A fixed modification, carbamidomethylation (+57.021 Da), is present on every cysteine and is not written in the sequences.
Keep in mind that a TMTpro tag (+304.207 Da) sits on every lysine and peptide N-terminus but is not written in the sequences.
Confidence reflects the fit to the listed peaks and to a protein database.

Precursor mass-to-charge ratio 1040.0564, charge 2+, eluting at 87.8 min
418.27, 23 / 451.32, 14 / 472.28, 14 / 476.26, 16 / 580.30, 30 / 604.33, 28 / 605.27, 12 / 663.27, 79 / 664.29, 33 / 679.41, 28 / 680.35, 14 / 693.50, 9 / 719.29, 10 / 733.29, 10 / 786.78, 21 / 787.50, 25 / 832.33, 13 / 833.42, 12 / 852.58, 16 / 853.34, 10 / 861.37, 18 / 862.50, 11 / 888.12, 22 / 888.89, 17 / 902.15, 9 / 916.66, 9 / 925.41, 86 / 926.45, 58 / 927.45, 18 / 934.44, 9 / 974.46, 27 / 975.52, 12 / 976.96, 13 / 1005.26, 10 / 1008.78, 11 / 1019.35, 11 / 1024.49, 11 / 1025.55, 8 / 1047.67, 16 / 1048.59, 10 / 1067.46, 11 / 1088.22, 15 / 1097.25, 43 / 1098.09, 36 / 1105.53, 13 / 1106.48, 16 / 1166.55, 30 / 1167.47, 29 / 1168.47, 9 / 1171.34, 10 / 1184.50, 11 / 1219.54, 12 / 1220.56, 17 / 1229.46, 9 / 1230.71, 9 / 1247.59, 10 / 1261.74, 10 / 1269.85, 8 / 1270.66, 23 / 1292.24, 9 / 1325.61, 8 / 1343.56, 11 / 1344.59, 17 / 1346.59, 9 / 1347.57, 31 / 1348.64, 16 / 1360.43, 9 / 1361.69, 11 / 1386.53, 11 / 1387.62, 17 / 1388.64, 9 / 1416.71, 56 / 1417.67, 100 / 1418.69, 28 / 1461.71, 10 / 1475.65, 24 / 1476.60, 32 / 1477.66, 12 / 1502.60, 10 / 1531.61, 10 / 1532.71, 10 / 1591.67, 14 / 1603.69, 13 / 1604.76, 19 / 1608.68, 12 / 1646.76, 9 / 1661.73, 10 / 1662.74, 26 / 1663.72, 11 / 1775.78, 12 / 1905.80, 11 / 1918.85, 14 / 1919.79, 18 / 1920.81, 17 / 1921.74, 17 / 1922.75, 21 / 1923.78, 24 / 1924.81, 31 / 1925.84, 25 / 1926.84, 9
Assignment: LADEQLSSVIQDMAVR
Conf.: 0.90
Other candidates: none close
Modified residues: only the fixed ones
Explained intensity: 14%
Backbone bonds with an ion: 8 of 15
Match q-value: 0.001
Protein match: sn-1-specific diacylglycerol lipase ABHD11 (ABHD11, Q8NFV4)
Residues: 192-207
Interpreted peaks:
418.27  b1
476.26  y4
604.33  b3
605.27  b3 M+1
719.29  y6
733.29  b4
832.33  y7
861.37  b5
862.50  b5 M+1
974.46  b6
975.52  b6 M+1
1105.53  y10
1247.59  b9
1346.59  y12
1475.65  y13
1603.69  b12
1661.73  y15

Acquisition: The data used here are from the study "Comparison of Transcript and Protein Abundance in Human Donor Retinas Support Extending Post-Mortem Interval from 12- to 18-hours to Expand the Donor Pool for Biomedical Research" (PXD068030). Sample species: Homo sapiens. Experimental condition: material: retina (macular punch inferior to fovea); mixed in multiplex: post-mortem interval 12 h and 18 h, 7 donors; fraction: high pH fraction 25% acetonitrile. Proteins were proteolysed with trypsin. The mass spectrometer used was Orbitrap Eclipse, with CID as the fragmentation method. MS2 resolution: low (0.5 m/z tolerance).